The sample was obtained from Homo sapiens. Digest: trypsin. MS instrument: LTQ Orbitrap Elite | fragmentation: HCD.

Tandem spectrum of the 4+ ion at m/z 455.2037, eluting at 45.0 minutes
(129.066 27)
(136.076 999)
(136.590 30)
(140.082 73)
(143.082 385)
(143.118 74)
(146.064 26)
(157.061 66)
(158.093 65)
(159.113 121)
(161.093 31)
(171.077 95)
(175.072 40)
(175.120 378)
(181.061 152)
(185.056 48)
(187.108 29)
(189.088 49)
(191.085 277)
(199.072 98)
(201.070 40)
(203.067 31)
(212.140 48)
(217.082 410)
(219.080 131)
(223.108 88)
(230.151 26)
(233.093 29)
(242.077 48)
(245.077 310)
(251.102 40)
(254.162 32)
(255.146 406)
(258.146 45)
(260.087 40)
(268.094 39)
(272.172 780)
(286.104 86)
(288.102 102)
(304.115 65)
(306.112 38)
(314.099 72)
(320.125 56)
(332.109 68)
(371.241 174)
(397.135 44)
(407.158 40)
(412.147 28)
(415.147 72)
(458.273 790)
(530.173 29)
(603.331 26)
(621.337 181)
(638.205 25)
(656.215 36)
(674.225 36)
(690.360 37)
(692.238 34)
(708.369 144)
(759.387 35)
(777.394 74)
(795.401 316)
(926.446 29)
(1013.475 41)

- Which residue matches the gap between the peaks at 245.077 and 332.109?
  Measured gap 87.032 versus residue mass 87.032: a match to serine (S).

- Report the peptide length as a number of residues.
  17 residues long.

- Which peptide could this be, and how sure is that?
  DESTDSGLSMSSYSVPR (high, 99%)

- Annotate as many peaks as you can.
  175.120 y1
272.172 y2
136.590 y2++
371.241 y3
458.273 y4
621.337 y5
708.369 y6
795.401 y7
926.446 y8
1013.475 y9
245.077 b2
332.109 b3
692.238 b7
158.093 y1-NH3
254.162 y2-H2O
255.146 y2-NH3
603.331 y5-H2O
690.360 y6-H2O
777.394 y7-H2O
314.099 b3-H2O
415.147 b4-H2O
530.173 b5-H2O
674.225 b7-H2O
217.082 a2
304.115 a3
157.061 internal SS-H2O
159.113 internal SV-CO
161.093 internal ST-CO
171.077 internal ST-H2O
175.072 internal SS
185.056 internal DS-H2O
187.108 internal SV
189.088 internal ST
191.085 internal SM-CO
201.070 internal SM-H2O
203.067 internal DS
219.080 internal SM
223.108 internal SY-CO
233.093 internal SY-H2O
242.077 internal DSG-H2O
251.102 internal SY
258.146 internal SGL
260.087 internal DSG
288.102 internal SMS-H2O
306.112 internal SMS
136.076 imm(Y)

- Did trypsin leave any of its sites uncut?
  No.